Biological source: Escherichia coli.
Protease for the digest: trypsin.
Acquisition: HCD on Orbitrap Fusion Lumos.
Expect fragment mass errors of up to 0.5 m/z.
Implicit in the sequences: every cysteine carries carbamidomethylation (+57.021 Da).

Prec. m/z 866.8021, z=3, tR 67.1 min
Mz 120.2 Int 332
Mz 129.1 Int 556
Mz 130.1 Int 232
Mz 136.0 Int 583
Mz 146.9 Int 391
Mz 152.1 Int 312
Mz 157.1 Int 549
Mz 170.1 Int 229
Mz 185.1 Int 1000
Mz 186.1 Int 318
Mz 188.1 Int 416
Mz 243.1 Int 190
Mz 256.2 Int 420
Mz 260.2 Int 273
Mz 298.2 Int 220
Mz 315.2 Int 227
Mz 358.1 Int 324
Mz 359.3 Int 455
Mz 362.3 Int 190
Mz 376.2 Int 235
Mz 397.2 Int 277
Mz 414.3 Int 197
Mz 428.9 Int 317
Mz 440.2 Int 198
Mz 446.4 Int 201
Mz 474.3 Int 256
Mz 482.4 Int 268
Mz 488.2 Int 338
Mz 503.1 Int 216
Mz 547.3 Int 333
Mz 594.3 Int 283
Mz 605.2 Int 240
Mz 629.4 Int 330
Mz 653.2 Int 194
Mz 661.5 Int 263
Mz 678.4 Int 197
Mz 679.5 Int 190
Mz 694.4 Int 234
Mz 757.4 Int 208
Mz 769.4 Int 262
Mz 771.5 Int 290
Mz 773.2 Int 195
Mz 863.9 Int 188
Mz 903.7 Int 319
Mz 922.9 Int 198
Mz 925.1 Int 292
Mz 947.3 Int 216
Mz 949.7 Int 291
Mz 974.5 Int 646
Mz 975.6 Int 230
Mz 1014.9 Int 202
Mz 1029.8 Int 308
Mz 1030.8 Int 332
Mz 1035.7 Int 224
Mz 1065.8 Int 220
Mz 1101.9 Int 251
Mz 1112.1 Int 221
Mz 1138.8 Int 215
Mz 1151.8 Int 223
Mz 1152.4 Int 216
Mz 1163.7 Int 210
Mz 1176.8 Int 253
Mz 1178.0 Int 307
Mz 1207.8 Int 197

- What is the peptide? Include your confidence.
  ALIVTDRFLFNNGYADQITSVLK
Confidence: 0.99

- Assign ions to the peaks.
  146.9,y1
260.2,y2
359.3,y3
446.4,y4
547.3,y5
903.7,y8
974.5,y9
1101.9,y19²⁺
1207.8,y21²⁺
185.1,b2
298.2,b3
397.2,b4
769.4,b7
1176.8,b10
129.1,y1-H2O
157.1,a2
120.2,imm F
136.0,imm Y
975.6,y9 iso1

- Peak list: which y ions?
  y1, y2, y3, y4, y5, y8, y9, y19 and y21.

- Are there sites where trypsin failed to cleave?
  Yes: after R7 (1 in all).